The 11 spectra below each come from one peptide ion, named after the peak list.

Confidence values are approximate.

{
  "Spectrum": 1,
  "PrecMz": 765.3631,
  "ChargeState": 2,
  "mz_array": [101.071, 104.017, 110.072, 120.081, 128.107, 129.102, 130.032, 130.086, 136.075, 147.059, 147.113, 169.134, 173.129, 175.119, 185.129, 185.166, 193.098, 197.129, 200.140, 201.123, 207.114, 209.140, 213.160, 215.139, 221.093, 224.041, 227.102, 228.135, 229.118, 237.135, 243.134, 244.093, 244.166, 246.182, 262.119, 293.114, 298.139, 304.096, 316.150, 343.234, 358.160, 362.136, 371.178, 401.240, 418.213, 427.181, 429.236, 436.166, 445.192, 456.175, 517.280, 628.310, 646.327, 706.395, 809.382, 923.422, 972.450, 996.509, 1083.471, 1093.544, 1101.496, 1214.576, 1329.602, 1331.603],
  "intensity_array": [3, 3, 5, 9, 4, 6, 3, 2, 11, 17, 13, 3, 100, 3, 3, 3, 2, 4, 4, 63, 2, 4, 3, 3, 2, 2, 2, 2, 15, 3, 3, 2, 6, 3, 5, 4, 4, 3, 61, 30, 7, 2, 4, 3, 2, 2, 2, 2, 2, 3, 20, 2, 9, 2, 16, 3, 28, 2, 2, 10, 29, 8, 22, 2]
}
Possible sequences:
  SIDIEYYEC[+71.0371]PVK: 0.90
Peak labels:
a2	173.129
b2	201.123
b3	316.150
y3	343.234
y8	1101.496
y7	972.450
y10	1329.602
y4	517.280
y6	809.382
int. ID	229.118
y1	147.113
Imm-Y	136.075
y5	646.327
y9	1214.576
int. DIE	358.160
y1-H2O	129.102
int. C[+71.0371]PV	371.178
int. EY	293.114
int. PV	197.129
b3-H2O	298.139
a4	401.240
int. IE-CO	215.139
int. PV-CO	169.134
y2	246.182
int. IE	243.134
int. EC[+71.0371]	304.096
int. EYY	456.175
y1-NH3	130.086
b4	429.236
y5-H2O	628.310

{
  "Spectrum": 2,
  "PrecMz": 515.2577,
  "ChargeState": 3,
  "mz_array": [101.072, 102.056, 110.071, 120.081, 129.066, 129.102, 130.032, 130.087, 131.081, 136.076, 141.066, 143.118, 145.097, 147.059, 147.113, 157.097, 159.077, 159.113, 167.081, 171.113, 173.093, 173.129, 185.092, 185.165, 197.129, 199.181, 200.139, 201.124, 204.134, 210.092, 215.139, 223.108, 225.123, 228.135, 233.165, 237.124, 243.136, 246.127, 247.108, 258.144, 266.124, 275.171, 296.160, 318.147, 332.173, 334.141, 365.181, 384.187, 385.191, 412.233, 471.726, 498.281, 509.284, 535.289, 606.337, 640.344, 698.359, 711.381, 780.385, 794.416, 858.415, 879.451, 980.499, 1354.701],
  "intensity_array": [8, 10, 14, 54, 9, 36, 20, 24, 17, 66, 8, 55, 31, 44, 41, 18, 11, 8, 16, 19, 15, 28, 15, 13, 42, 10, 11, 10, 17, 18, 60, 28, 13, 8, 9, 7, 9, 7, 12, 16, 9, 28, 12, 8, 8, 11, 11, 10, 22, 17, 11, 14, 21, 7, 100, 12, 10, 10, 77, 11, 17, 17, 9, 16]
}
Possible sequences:
  ELASYTVC[+71.0371]PPHQK: 0.90
Peak labels:
y5	606.337
y6	780.385
Imm-Y	136.076
a2	215.139
y1	147.113
y1-H2O	129.102
int. TV-CO	173.129
y2	275.171
y1-NH3	130.087
y4	509.284
y3	412.233
y7	879.451
int. AS-CO	131.081
y2-NH3	258.144
Imm-H	110.071
b2-H2O	225.123
b3-H2O	296.160
int. AS	159.077
a1	102.056
int. TV	201.124
int. HQ	266.124
b2	243.136
y8	980.499
int. AS-H2O	141.066
int. PPH	332.173
Imm-Q	101.072

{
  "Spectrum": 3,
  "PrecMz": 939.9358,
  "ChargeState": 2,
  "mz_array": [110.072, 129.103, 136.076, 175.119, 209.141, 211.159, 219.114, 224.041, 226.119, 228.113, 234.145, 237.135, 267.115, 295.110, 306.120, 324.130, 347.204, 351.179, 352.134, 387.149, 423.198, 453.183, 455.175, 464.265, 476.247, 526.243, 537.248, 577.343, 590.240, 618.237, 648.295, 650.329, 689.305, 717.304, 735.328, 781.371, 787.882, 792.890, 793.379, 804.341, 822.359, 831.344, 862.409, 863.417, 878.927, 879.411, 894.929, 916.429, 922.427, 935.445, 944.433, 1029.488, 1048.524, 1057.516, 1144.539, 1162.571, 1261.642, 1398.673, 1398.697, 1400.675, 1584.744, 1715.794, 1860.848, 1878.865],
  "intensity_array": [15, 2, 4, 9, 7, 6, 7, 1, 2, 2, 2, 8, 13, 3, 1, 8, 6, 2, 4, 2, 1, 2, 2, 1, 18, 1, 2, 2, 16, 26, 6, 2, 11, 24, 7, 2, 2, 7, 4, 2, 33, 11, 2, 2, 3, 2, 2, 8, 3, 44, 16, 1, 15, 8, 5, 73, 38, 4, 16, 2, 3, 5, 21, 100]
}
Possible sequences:
  YMGEHVNIISSGDETAR: 0.99
Modified residues: none | Calculated mass: 1877.8578 Da
Peak labels:
parent	1878.865
y11	1162.571
y9	935.445
y12	1261.642
y8	822.359
b5	618.237
b6	717.304
y4	476.247
b8	944.433
y13	1398.697
a5	590.240
Imm-H	110.072
y10	1048.524
a2	267.115
b7	831.344
a6	689.305
y1	175.119
int. GEH	324.130
b9	1057.516
int. HV	237.135
a8	916.429
int. HV-CO	209.141
y7	735.328
y15++	792.890
y6	648.295
y3	347.204
b10	1144.539
y16	1715.794
b3	352.134
Imm-Y	136.076
y15	1584.744
b2	295.110
int. HVN	351.179
y8-H2O	804.341
int. GEHV	423.198
int. GEH-H2O	306.120
int. HVNI	464.265

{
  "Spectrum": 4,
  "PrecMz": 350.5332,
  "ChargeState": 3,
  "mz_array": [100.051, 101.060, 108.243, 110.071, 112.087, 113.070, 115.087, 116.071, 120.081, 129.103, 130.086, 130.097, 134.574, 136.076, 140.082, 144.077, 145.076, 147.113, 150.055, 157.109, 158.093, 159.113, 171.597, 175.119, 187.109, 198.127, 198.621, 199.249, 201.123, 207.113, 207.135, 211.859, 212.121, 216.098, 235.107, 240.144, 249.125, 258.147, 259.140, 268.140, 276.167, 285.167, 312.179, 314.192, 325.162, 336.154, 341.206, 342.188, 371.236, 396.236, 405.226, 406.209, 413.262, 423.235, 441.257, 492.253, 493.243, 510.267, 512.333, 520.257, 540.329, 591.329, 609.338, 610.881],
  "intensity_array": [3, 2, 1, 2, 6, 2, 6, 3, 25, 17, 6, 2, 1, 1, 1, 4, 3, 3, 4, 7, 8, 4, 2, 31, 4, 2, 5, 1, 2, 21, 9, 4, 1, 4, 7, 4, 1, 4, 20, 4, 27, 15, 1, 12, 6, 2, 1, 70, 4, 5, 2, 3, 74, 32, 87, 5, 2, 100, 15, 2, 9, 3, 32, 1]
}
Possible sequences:
  RQGVVSFTR: 0.99
Modified residues: none | Calculated mass: 1048.5778 Da
Peak labels:
y4	510.267
b4	441.257
a4	413.262
b3	342.188
y3	423.235
y5	609.338
y1	175.119
y2	276.167
Imm-F	120.081
int. SF-CO	207.113
y2-NH3	259.140
b2	285.167
a5	512.333
a3	314.192
b5	540.329
y1-NH3	158.093
int. SF	235.107
y1-H2O	157.109
b3-NH3	325.162
Imm-R-NH3	112.087
y4-H2O	492.253
b2-NH3	268.140
int. VS	187.109
int. VS-CO	159.113
y3-NH3	406.209
y5-H2O	591.329
b3++	171.597
int. SFT	336.154
y4-NH3	493.243
y3-H2O	405.226
int. FT	249.125
b2-NH3++	134.574
y3++	212.121

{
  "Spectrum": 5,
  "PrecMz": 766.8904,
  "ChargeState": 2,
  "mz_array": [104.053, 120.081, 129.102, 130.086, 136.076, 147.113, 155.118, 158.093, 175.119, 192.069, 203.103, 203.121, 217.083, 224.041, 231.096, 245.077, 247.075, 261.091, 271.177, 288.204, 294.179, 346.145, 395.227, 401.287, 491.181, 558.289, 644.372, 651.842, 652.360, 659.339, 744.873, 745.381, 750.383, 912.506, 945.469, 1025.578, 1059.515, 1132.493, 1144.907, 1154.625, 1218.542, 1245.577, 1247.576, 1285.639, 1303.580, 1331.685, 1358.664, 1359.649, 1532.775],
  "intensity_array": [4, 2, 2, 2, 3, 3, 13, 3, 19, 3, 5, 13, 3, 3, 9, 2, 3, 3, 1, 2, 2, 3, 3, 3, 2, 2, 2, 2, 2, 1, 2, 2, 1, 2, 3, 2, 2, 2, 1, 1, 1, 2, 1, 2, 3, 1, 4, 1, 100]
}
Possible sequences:
  TEMEIERNELLR: 0.99
Modified residues: none | Calculated mass: 1531.7664 Da
Peak labels:
parent	1532.775
y1	175.119
b2	231.096
a2	203.103
Imm-M	104.053
b11	1358.664
y3	401.287
y1-NH3	158.093
y8-NH3	1025.578
y10++	651.842
b4	491.181
b9	1132.493
y5	644.372
y2	288.204
b10	1245.577
y9-NH3	1154.625
y2-NH3	271.177

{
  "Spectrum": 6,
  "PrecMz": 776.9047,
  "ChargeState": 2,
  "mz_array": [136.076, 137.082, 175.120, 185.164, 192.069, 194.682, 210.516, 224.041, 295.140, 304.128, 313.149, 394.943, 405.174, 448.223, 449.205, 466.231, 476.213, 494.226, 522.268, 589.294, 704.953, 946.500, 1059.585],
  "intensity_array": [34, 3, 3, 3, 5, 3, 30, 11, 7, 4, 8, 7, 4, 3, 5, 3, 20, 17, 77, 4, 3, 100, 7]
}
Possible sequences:
  TGYTAIPVLDPSYR: 0.90
Modified residues: none | Calculated mass: 1551.7933 Da
Peak labels:
y8	946.500
y4	522.268
Imm-Y	136.076
b5-H2O	476.213
b5	494.226
y9	1059.585
b4-H2O	405.174
b3-H2O	304.128
b6-H2O	589.294
y1	175.120
a5	466.231

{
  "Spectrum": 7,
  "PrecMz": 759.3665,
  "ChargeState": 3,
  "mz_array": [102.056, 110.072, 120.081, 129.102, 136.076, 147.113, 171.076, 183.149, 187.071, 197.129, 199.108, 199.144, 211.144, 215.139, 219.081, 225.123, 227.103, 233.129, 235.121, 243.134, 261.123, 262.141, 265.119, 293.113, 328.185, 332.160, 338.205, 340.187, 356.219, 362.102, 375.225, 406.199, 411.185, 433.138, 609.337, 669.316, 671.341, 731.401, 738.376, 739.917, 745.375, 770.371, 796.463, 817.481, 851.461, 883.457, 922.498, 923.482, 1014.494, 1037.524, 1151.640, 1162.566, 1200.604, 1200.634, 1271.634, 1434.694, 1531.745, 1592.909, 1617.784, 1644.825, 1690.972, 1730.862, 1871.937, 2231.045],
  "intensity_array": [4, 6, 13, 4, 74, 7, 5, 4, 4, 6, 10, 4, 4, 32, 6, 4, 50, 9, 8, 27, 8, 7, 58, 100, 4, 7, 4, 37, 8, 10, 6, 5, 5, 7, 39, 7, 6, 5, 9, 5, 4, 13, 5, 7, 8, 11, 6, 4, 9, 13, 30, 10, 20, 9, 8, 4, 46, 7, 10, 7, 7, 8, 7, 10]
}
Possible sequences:
  DMDAIIWGC[+71.0371]PGHFGTISSGLK: 0.90
Peak labels:
Imm-F	120.081
y15	1617.784
b3	362.102
y12	1200.634
y16	1730.862
y1	147.113
b4	433.138
Imm-H	110.072
a2	219.081
y1-H2O	129.102

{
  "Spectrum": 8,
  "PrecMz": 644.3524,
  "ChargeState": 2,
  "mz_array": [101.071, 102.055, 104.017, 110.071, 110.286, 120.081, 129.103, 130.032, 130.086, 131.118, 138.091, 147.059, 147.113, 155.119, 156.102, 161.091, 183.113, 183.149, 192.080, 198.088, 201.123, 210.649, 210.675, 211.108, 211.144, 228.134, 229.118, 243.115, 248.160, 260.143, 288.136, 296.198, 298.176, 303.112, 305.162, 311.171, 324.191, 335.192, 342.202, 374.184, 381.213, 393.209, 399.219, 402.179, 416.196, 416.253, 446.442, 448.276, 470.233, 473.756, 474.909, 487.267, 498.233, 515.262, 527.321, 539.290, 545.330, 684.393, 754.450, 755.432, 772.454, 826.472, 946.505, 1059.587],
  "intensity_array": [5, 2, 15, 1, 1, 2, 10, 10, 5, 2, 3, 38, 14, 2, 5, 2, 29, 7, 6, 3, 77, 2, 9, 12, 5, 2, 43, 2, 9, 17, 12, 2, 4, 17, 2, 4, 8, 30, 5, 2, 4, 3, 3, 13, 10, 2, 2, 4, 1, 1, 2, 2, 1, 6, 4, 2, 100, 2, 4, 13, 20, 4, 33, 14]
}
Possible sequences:
  EVLC[+71.0371]QVPISTK: 0.90
Peak labels:
y5	545.330
a2	201.123
b2	229.118
y8	946.505
y3	335.192
y7	772.454
int. C[+71.0371]Q	303.112
int. LC[+71.0371]-CO	260.143
y9	1059.587
y1	147.113
int. C[+71.0371]QV	402.179
y7-NH3	755.432
b2-H2O	211.108
int. LC[+71.0371]	288.136
y1-H2O	129.103
int. LC[+71.0371]Q	416.196
y2	248.160
b3-H2O	324.191
int. PI-CO	183.149
int. VLC[+71.0371]Q	515.262
Imm-Q	101.071
y1-NH3	130.086
b3	342.202
int. PI	211.144
int. PIS	298.176
y7-H2O	754.450
y5-H2O	527.321
y4	448.276
int. QV	228.134
a1	102.055
b4-H2O	498.233
y8++	473.756

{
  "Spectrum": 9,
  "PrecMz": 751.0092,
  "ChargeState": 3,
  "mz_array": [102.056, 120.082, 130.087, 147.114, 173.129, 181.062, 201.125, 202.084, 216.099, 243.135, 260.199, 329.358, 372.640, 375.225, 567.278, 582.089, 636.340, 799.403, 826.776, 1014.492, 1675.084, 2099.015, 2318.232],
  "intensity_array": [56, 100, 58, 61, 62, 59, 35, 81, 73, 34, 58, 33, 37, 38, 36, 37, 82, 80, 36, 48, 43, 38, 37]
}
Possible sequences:
  SNTQNSEFSLESQYFNDIK: 0.90
Modified residues: none | Calculated mass: 2250.0077 Da
Peak labels:
Imm-F	120.082
y5	636.340
b2	202.084
y6	799.403
int. NT	216.099
int. SL-CO	173.129
y1	147.114
y2	260.199
y1-NH3	130.087
Imm-E	102.056
y8	1014.492
y3	375.225
int. SL	201.125
int. LE	243.135

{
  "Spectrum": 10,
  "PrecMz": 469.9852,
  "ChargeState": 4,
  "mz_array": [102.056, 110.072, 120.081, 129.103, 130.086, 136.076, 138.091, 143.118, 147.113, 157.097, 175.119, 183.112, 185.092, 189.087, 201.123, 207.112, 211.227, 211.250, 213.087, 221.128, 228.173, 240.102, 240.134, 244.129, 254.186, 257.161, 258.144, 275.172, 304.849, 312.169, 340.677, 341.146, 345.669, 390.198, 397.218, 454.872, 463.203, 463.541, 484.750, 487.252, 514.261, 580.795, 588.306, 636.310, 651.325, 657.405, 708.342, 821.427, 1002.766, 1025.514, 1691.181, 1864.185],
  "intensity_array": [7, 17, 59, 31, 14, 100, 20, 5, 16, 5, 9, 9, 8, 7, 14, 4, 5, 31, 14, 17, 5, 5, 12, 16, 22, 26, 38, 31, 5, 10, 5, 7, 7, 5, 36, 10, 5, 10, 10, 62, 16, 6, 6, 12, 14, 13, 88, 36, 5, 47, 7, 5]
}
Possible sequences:
  ERLDHGIFGYTTPDQK: 0.99
Modified residues: none | Calculated mass: 1875.9115 Da
Peak labels:
Imm-Y	136.076
b6	708.342
y4	487.252
Imm-F	120.081
b9	1025.514
y2-NH3	258.144
b7	821.427
y2	275.172
y1-H2O	129.103
y2-H2O	257.161
y2++	138.091
Imm-H	110.072
y1	147.113
y4++	244.129
b4	514.261
int. PD	213.087
y1-NH3	130.086
b5	651.325
b11-H2O++	636.310
b8++	484.750
int. PD-CO	185.092
int. PDQ	341.146
a1	102.056
b6-H2O++	345.669
y5	588.306
y3	390.198

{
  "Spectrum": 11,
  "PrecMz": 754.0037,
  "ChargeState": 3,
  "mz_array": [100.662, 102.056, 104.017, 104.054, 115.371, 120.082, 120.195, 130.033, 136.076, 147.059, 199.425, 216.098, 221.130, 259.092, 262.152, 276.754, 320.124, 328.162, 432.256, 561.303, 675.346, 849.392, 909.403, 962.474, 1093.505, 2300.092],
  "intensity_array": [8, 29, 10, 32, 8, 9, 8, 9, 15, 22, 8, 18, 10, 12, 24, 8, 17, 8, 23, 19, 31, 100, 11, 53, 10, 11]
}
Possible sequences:
  FGDYQAQVEEMLC[+71.0371]NEGISR: 0.90
Peak labels:
y7	849.392
y8	962.474
Imm-M	104.054
y6	675.346
Imm-E	102.056
y2	262.152
y4	432.256
y5	561.303
b3	320.124
Imm-Y	136.076
int. EE	259.092
b8	909.403
y9	1093.505
Imm-F	120.082
int. QAQ	328.162

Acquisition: The origin of the sample is Bacillus subtilis subsp. subtilis str. 168. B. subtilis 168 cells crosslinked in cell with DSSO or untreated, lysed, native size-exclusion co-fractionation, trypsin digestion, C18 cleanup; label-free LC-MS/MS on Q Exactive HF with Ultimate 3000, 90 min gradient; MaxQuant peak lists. Protein cleavage by trypsin.